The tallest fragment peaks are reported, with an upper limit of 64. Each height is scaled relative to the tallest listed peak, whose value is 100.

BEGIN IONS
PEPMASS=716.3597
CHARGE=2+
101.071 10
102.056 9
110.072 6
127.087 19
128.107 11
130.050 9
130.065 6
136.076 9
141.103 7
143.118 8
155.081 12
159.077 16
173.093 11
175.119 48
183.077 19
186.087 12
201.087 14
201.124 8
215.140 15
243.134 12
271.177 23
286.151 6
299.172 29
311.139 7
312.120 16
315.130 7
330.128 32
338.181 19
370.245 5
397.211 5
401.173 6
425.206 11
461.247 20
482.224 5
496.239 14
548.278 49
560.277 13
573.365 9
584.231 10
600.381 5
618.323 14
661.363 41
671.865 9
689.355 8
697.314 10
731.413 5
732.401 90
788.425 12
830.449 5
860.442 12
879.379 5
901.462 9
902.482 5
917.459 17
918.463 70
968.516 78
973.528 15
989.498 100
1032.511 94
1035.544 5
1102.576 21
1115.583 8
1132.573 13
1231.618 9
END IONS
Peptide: EAELAE(cam)ALSSAQR - strong, 90%
Modifications: carbamidomethylation on E6
Precursor error: +3.3 ppm
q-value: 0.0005
Measured neutral mass: 1430.705 Da
Annotated peaks: {"989.498": "y(9)", "732.401": "y(7)", "918.463": "y(8)", "548.278": "y(5)", "175.119": "y(1)", "661.363": "y(6)", "330.128": "b(3)", "1102.576": "y(10)", "461.247": "y(4)", "183.077": "b(2)-H2O", "159.077": "SA internal", "312.120": "b(3)-H2O", "215.140": "EL-CO internal", "496.239": "b(5)-H2O", "201.087": "b(2)", "243.134": "EL internal", "425.206": "b(4)-H2O", "173.093": "a(2)", "101.071": "imm(Q)", "1231.618": "y(11)", "102.056": "a(1)", "201.124": "LS internal", "286.151": "y(2)-NH3"}

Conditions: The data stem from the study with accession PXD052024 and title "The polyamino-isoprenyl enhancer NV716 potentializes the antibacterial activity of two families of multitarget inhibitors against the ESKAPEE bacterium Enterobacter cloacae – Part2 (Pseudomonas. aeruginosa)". The origin of the sample is Pseudomonas aeruginosa BWHPSA046. Lysate (1 mg/mL) incubated with CyC32yne 200 µM or DMSO overnight; click reaction with desthiobiotin-PEG3-azide; acetone precipitation; streptavidin enrichment; in-gel trypsin digestion; nanoLC-MS/MS on Q Exactive Plus (HCD). Experimental condition: strain: PAO1; material: total cell lysate; extract: streptavidin enrichment of desthiobiotin-clicked proteins. Cleavage enzyme: trypsin. What were the spectra measured on? Q Exactive Plus. Fragments with a clear isotope pattern were recalculated as singly charged ions.